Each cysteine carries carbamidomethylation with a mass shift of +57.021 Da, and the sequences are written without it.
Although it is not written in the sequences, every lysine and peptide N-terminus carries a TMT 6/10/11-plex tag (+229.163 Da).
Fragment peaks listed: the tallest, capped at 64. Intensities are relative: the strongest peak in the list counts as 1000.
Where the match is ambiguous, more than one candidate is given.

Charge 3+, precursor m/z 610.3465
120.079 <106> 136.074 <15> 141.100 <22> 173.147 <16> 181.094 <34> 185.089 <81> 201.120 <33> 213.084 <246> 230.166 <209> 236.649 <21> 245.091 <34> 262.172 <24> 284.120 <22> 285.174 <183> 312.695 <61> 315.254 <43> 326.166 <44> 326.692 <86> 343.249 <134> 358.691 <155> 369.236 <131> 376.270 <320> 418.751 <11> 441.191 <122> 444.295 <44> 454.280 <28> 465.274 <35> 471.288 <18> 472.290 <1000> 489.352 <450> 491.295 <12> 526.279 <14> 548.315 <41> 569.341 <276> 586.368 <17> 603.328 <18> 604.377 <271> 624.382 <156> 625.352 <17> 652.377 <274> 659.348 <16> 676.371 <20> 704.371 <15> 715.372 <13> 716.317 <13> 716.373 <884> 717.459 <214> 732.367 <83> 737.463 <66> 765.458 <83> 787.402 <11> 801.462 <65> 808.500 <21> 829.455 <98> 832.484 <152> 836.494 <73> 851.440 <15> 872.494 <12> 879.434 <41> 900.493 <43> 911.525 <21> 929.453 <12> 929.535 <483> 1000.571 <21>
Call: LEPM(+15.99)IAPDLDLK
Probability correct: 99%
Alternative assignments: nothing close
Chemical formula: C77[13C]8H143N15[15N]2O24S
Share of listed intensity explained: 79%
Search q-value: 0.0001
From protein: SEC23-interacting protein (Sec23ip, Q6NZC7)
Residues: 829-840
Organism: Mus musculus
Neutral mass: 1828.018 Da
Residues whose order the peaks leave open: none
Interpreted peaks:
120.079 <106>(?) 136.074 <15>(?) 141.100 <22>(?) 173.147 <16>(?) 181.094 <34>(?) 185.089 <81>(internal-PD-CO) 201.120 <33>(?) 213.084 <246>(internal-PD) 230.166 <209>(cleaved tag) 236.649 <21>(?) 245.091 <34>(internal-PM(+15.99)) 262.172 <24>(?) 284.120 <22>(internal-APD) 285.174 <183>(?) 312.695 <61>(?) 315.254 <43>(a1) 326.166 <44>(internal-PDL) 326.692 <86>(?) 343.249 <134>(b1) 358.691 <155>(?) 369.236 <131>(?) 376.270 <320>(y1) 418.751 <11>(?) 441.191 <122>(internal-PDLD) 444.295 <44>(a2) 454.280 <28>(b2-H2O) 465.274 <35>(y6(2+)) 471.288 <18>(?) 472.290 <1000>(b2) 489.352 <450>(y2) 491.295 <12>(?) 526.279 <14>(?) 548.315 <41>(?) 569.341 <276>(b3) 586.368 <17>(y3-H2O) 603.328 <18>(?) 604.377 <271>(y3) 624.382 <156>(?) 625.352 <17>(?) 652.377 <274>(b4-CH4SO) 659.348 <16>(?) 676.371 <20>(?) 704.371 <15>(?) 715.372 <13>(?) 716.317 <13>(?) 716.373 <884>(b4) 717.459 <214>(y4) 732.367 <83>(?) 737.463 <66>(?) 765.458 <83>(b5-CH4SO) 787.402 <11>(?) 801.462 <65>(a5) 808.500 <21>(?) 829.455 <98>(b5) 832.484 <152>(y5) 836.494 <73>(b6-CH4SO) 851.440 <15>(?) 872.494 <12>(a6) 879.434 <41>(?) 900.493 <43>(b6) 911.525 <21>(y6-H2O) 929.453 <12>(?) 929.535 <483>(y6) 1000.571 <21>(y7)
Looks chimeric with: IMEEFFQQGDK/3 at m/z 610.65, with y2 491.30, y3 548.32, b3 603.33, y4 676.37, b4 732.37, b5 879.43

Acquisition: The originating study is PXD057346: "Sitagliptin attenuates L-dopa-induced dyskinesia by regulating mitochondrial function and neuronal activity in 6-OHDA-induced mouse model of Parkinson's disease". The sample under study is from Mus musculus. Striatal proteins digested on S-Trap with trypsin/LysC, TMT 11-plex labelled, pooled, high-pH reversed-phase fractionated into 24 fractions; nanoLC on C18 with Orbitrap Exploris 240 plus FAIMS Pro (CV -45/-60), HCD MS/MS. Conditions of this sample: run type: fraction series; material: striatum; mixed conditions: vehicle + L-dopa and sitagliptin + L-dopa; fraction: fraction 01. Protein digestion was performed with trypsin. Setup: Orbitrap Exploris 240, HCD.